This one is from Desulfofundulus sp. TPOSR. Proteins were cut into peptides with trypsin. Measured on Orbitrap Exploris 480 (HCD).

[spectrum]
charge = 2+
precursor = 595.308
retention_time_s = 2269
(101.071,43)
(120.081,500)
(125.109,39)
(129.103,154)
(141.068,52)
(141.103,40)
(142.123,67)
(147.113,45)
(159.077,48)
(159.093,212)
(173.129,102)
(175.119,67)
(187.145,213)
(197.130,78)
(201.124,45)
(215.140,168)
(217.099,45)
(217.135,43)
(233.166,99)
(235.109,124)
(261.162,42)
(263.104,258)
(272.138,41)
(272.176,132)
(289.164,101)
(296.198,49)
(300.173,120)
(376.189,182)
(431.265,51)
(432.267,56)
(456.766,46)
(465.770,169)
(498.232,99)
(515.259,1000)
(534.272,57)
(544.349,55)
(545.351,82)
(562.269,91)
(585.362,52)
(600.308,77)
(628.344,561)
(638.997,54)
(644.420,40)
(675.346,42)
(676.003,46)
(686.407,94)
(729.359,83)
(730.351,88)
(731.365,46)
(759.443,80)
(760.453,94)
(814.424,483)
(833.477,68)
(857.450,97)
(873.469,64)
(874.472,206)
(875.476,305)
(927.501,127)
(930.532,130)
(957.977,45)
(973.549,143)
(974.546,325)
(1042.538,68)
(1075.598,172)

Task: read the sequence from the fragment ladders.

The 2+ precursor at m/z 595.308 corresponds to a neutral mass of 1188.601 Da.

Take water plus a proton (19.018) as the start and read the y series from the C-terminus:
y1 175.119: +156.101 = R
y2 289.164: +114.045 = N
y4 515.259: +226.095 = tentatively E + P, order unknown
y5 628.344: +113.085 = L/I
y6 814.424: +186.080 = W
y7 927.501: +113.077 = L/I
y8 1042.538: +115.037 = D
MH+ - last y ion: 147.07 = F

b ladder as read from the N-terminus, with a proton (1.007) as the base:
b2 263.104: +262.097 = tentatively D + F, or M + M, order unknown
b3 376.189: +113.085 = L/I
b4 562.269: +186.080 = W

Combined: FDLWL(226.095 Da)NR. These steps give only the mass of each gap. Any L could be I.

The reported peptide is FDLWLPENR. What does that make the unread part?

226.095: PE, 226.095 by calculation
Peptide mass: 1188.593 Da (calculated).

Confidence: 99%
What each peak is: y1 (175.119), y2 (289.164), y4 (515.259), y5 (628.344), y6 (814.424), y7 (927.501), y8 (1042.538), b2 (263.104), b3 (376.189), b4 (562.269), y2-NH3 (272.138), y4-NH3 (498.232), a2 (235.109), a4 (534.272), int LW-CO (272.176), int LW (300.173), F immonium (120.081), W immonium (159.093)